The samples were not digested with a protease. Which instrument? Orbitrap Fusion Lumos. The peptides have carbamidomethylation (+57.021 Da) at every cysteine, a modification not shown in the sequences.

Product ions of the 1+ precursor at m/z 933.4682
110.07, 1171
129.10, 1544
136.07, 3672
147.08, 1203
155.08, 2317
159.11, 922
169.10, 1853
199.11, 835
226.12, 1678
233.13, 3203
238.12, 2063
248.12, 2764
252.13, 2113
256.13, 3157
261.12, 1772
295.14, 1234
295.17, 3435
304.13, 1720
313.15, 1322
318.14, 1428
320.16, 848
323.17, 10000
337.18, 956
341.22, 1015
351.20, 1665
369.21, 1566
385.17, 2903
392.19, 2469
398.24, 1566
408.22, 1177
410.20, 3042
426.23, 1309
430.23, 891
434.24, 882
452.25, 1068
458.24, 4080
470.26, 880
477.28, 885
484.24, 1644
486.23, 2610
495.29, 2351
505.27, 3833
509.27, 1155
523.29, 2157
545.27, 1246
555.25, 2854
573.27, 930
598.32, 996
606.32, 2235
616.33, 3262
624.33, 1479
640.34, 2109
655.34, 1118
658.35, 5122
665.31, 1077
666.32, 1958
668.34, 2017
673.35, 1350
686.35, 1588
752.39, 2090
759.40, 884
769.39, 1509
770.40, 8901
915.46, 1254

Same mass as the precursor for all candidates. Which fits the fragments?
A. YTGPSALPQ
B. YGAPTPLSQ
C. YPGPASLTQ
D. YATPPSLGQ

C fits best.

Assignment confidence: 99%
Annotation:
imm. Y: 136.07
y1: 147.08
int. GPA: 226.12
a2: 233.13
int. PAS-H2O: 238.12
y2: 248.12
int. PGP: 252.13
int. PAS: 256.13
b2: 261.12
int. GPAS: 313.15
b3: 318.14
int. PGPA: 323.17
int. PASL: 369.21
int. PGPAS: 410.20
y4-H2O: 430.23
a5: 458.24
int. PASLT: 470.26
b5: 486.23
int. PGPASL: 523.29
a6: 545.27
b6-H2O: 555.25
b6: 573.27
y6-H2O: 598.32
y6: 616.33
y7-H2O: 655.34
a7: 658.35
b7-H2O: 668.34
y7: 673.35
b7: 686.35
y8-H2O: 752.39
b8-H2O: 769.39
y8: 770.40
parent-H2O: 915.46